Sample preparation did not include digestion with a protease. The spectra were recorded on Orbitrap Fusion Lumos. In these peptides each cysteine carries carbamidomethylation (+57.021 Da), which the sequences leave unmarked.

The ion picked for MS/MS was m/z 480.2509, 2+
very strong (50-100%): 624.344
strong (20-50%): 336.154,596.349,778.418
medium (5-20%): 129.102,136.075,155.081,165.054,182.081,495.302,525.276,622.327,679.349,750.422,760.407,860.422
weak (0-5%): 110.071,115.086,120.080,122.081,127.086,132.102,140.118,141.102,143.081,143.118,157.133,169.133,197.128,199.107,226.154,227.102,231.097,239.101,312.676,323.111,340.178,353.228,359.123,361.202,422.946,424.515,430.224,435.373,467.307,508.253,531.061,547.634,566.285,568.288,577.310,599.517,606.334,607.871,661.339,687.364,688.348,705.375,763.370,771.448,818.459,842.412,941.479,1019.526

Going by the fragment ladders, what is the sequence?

The precursor has m/z 480.2509 and charge 2+, which gives a neutral mass of 958.487 Da.

y series (read from the C-terminus; start 19.018, water plus a proton):
y1 182.081: +163.063 = Y
y2 239.101: +57.020 = G
y3 336.154: +97.053 = P
y ion 763.370: +427.216 = an unresolved gap
y ion 860.422: +97.052 = P
MH+ - last y ion: 99.07 = V

The b series goes from the N-terminus, and its starting value is a proton (1.007):
b2 197.128: +196.121 = maybe P + V; order not shown
b3 353.228: +156.100 = R
b5 495.302: +142.074 = perhaps A + A
b6 624.344: +129.042 = E
b8 778.418: +154.074 = maybe G + P; order not shown
Last b ion to MH+ minus water: 163.07 = Y

Sequence with mass gaps: VPR{142.074}EPGY.

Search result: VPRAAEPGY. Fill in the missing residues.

AA weighs 142.074, for the gap of 142.074.
Whole peptide: calculated 958.487 Da, measured 958.487.

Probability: 99%
Assignments: 182.08 y1 | 239.10 y2 | 336.15 y3 | 763.37 y7 | 860.42 y8 | 197.13 b2 | 353.23 b3 | 495.30 b5 | 624.34 b6 | 312.68 b6 2+ | 361.20 b7 2+ | 778.42 b8 | 842.41 y8-H2O | 606.33 b6-H2O | 760.41 b8-H2O | 169.13 a2 | 467.31 a5 | 596.35 a6 | 750.42 a8 | 115.09 int AA-CO | 127.09 int PG-CO | 143.08 int AA | 155.08 int PG | 199.11 int EP-CO | 227.10 int EP | 525.28 int PRAAE | 622.33 int PRAAEP | 136.08 immonium Y